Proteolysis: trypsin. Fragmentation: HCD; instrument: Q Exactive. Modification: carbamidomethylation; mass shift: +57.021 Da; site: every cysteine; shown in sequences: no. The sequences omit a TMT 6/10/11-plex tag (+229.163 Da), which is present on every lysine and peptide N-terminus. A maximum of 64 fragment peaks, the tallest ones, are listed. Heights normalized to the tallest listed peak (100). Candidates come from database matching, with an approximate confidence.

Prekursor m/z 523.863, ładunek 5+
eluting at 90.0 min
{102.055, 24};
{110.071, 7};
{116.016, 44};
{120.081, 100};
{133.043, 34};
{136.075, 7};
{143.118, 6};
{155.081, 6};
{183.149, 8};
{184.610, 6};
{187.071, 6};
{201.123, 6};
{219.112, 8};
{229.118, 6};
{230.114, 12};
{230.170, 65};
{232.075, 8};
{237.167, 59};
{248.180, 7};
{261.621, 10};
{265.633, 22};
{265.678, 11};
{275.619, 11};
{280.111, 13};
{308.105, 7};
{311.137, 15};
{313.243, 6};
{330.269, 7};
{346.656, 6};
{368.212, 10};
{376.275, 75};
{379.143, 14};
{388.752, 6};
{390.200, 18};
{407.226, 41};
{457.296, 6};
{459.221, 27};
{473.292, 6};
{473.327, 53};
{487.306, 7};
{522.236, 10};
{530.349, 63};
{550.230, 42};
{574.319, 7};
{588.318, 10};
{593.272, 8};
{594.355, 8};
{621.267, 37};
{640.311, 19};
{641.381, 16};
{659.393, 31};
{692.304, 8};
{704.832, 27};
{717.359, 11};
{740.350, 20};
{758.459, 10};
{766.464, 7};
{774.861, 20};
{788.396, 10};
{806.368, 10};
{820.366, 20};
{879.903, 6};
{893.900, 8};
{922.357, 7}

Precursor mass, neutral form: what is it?
Subtract 1.00728 from the m/z and multiply the result by 5: 2614.279 Da.

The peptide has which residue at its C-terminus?
It is lysine (K).

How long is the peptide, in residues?
17 amino acid residues.

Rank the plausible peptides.
CCAADDKEACFAVEGPK
Confidence in the match: confident, 99%

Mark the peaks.
102.055 (immonium E) | 120.081 (immonium F) | 133.043 (immonium C(cam)) | 155.081 (internal-GP) | 187.071 (internal-AD) | 201.123 (internal-VE-CO) | 219.112 (internal-FA) | 229.118 (internal-VE) | 230.170 (tag ion) | 232.075 (internal-CA) | 237.167 (y2++) | 265.678 (y3++) | 280.111 (internal-CF-CO) | 308.105 (internal-CF) | 376.275 (y1) | 379.143 (internal-ACF) | 390.200 (b1) | 473.292 (internal-DK) | 473.327 (y2) | 487.306 (internal-KE) | 522.236 (a2) | 530.349 (y3) | 550.230 (b2) | 588.318 (internal-DDK) | 593.272 (a3) | 621.267 (b3) | 640.311 (b7++) | 641.381 (y4-H2O) | 659.393 (y4) | 692.304 (b4) | 704.832 (b8++) | 717.359 (internal-DDKE) | 740.350 (b9++) | 758.459 (y5) | 820.366 (b10++) | 893.900 (b11++) | 922.357 (b6)